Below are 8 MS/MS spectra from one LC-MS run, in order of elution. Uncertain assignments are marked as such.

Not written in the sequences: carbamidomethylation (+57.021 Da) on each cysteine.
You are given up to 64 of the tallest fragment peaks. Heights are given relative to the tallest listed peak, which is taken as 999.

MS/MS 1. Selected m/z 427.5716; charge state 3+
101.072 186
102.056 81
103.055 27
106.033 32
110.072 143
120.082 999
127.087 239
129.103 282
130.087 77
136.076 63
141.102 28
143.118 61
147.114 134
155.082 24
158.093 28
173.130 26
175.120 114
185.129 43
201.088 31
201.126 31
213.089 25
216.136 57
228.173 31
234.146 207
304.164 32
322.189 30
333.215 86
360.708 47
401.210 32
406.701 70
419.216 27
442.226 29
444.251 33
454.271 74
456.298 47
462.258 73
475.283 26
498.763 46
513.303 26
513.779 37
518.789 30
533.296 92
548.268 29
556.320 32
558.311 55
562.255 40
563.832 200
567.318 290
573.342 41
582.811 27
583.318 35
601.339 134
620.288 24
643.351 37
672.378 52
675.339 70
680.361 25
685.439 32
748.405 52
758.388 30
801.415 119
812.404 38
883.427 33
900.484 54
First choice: TKPLMTEFSVK
Confidence: strong
Assignments:
102.056: imm E
120.082: imm F
129.103: y1-H2O
130.087: y1-NH3
147.114: y1
228.173: y2-H2O
333.215: y3
401.210: b7 2+
672.378: b6
801.415: b7

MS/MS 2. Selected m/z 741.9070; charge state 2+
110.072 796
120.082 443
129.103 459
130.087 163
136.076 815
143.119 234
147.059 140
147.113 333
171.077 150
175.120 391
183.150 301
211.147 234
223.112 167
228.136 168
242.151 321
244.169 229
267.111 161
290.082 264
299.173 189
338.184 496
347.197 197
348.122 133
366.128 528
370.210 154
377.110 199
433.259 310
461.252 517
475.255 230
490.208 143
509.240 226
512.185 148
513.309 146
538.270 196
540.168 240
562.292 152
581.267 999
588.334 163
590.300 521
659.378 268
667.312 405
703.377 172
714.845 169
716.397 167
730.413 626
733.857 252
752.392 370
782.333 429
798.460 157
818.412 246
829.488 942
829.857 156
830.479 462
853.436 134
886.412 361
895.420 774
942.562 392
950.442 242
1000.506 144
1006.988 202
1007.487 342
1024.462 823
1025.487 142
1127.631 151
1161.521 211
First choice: INAAIFTPPAQDPK
Confidence: strong
Assignments:
120.082: imm F
129.103: y1-H2O
130.087: y1-NH3
147.113: y1
228.136: b2
244.169: y2
299.173: b3
370.210: b4
752.392: y7
853.436: y8
1000.506: y9

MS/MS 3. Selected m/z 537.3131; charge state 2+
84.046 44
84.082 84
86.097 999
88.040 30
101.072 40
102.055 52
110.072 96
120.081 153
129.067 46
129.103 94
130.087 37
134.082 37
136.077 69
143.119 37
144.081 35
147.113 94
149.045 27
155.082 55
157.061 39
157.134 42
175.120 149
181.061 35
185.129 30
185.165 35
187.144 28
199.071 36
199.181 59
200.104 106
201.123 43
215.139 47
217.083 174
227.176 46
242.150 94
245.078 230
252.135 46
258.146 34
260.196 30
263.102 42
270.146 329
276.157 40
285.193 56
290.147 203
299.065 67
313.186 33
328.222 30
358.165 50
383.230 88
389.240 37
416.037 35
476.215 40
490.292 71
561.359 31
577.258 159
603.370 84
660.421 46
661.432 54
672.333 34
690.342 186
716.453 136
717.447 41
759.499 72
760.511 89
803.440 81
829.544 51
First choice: DEILLTLEK
Confidence: very strong
Assignments:
84.046: imm E-H2O
84.082: imm K-NH3
86.097: imm L/I
88.040: a1
102.055: imm E
129.103: y1-H2O
130.087: y1-NH3
147.113: y1
217.083: a2
245.078: b2
258.146: y2-H2O
276.157: y2
328.222: internal-LLT
358.165: b3
389.240: y3
490.292: y4
603.370: y5
716.453: y6
829.544: y7

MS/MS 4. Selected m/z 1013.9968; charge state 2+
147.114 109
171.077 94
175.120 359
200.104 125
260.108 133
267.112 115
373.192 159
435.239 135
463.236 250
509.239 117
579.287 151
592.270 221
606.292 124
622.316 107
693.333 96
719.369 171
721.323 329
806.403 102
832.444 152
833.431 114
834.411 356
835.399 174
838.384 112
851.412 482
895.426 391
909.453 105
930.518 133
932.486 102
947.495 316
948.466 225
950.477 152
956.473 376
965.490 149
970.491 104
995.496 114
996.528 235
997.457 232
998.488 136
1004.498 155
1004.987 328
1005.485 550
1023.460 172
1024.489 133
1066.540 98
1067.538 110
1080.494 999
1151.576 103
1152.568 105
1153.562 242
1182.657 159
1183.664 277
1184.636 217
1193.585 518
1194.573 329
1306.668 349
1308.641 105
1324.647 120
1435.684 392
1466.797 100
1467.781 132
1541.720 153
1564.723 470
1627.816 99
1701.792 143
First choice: DPLHEELLGQGCVFQER
Confidence: very strong
Assignments:
175.120: y1
260.108: internal-CV
267.112: internal-HE
435.239: a4
463.236: b4
509.239: internal-LHEE
579.287: y4
592.270: b5
606.292: internal-PLHEE
721.323: b6
806.403: a7
834.411: b7
838.384: y6
851.412: y14 2+
895.426: y7
947.495: b8
956.473: y16 2+
1004.498: b9
1004.987: prec-H2O 2+
1005.485: prec-NH3 2+
1023.460: y8
1080.494: y9
1193.585: y10
1306.668: y11
1435.684: y12
1564.723: y13
1701.792: y14

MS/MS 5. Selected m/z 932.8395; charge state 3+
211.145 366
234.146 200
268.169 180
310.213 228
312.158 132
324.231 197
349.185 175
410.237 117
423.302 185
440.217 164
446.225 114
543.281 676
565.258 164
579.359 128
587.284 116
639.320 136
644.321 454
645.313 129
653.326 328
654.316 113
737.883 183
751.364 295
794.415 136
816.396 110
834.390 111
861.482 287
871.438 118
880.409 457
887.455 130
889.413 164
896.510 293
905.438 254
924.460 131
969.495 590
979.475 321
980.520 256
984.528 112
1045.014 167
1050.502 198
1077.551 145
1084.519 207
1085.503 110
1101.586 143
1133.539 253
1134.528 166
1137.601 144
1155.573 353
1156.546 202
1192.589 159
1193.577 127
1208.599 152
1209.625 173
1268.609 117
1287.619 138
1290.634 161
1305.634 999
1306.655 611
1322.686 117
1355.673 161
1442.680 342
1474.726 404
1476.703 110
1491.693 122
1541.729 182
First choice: GKPAVAALGDLTDLPTYEHIQTALSSK
Confidence: weak
Assignments:
234.146: y2
737.883: y13 2+
794.415: y14 2+
984.528: y9
1045.014: y19 2+
1101.586: y20 2+
1137.601: b22-H2O 2+
1192.589: b13-NH3
1209.625: b13
1474.726: y13

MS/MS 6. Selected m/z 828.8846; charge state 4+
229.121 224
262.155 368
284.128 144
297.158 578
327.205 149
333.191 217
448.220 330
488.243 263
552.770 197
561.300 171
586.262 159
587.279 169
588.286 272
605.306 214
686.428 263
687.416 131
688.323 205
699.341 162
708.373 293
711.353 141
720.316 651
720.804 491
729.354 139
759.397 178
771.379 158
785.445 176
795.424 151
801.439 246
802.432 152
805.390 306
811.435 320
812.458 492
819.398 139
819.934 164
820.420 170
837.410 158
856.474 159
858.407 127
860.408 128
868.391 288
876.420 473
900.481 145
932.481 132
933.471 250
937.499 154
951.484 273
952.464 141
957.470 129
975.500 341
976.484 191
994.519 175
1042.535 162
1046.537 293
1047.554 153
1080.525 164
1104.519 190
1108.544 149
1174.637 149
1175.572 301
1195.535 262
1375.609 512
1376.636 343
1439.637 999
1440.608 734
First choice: FTEQVEAAVEALSSDPAQPM[Oxidation]DENEFIDASR
Confidence: strong
Assignments:
262.155: y2
284.128: internal-DPA
297.158: internal-PAQ
333.191: y3
448.220: y4
561.300: y5
708.373: y6
720.316: y12 2+
819.398: y7-H2O
837.410: y7
858.407: b8-H2O
868.391: y15 2+
876.420: b8
957.470: b9-H2O
1104.519: b10
1175.572: b11
1195.535: y10
1439.637: y12

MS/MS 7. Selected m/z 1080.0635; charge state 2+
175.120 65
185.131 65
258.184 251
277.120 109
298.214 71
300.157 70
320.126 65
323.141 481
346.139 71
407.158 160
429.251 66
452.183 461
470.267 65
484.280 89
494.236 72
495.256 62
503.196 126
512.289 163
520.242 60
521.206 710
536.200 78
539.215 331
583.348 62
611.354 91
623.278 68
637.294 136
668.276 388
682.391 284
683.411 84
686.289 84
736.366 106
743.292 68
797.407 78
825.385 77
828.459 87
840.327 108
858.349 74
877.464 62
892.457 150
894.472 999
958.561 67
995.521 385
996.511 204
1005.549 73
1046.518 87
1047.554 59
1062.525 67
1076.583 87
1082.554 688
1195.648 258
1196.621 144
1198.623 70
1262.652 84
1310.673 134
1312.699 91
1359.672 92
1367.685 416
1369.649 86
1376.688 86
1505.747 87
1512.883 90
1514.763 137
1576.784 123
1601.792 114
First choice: ALLADVAENGEALGVLEATM[Oxidation]R
Confidence: strong
Assignments:
175.120: y1
185.131: b2
298.214: b3
484.280: b5
494.236: y4
583.348: b6
623.278: y5
736.366: y6
828.459: y8-CH4SO
892.457: y8
1005.549: y9
1076.583: y10
1262.652: y12
1312.699: y13-CH4SO
1359.672: y13-NH3
1376.688: y13
1505.747: y14
1576.784: y15

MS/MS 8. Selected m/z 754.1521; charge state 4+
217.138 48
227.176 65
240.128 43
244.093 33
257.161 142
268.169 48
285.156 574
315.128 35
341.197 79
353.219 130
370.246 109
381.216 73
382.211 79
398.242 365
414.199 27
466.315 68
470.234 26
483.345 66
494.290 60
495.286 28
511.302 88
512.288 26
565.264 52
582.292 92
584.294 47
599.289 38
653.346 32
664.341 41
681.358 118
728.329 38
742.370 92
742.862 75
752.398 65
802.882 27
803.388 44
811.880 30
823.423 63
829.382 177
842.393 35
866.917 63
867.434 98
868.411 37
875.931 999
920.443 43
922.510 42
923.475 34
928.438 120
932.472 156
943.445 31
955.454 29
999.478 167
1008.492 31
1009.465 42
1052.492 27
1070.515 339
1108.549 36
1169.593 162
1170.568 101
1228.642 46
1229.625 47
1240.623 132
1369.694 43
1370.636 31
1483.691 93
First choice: NLAVNPQGGNTGMVGGSVPVFDEIILSTAR
Confidence: weak
Assignments:
370.246: a4
381.216: b4-NH3
398.242: b4
512.288: b5

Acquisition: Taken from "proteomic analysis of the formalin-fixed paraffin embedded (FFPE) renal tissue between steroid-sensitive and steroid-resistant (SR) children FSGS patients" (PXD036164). Organism: Homo sapiens. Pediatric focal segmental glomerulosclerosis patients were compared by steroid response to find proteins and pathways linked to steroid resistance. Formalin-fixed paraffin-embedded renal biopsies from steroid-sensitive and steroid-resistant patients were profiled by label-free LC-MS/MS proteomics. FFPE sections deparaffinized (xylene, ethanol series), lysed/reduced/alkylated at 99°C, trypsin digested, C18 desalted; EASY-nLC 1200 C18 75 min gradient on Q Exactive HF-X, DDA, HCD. Conditions of this sample: material: kidney biopsy, formalin-fixed paraffin-embedded; clinical group: focal segmental glomerulosclerosis (children). Cleaved with trypsin. Fragmentation method: HCD.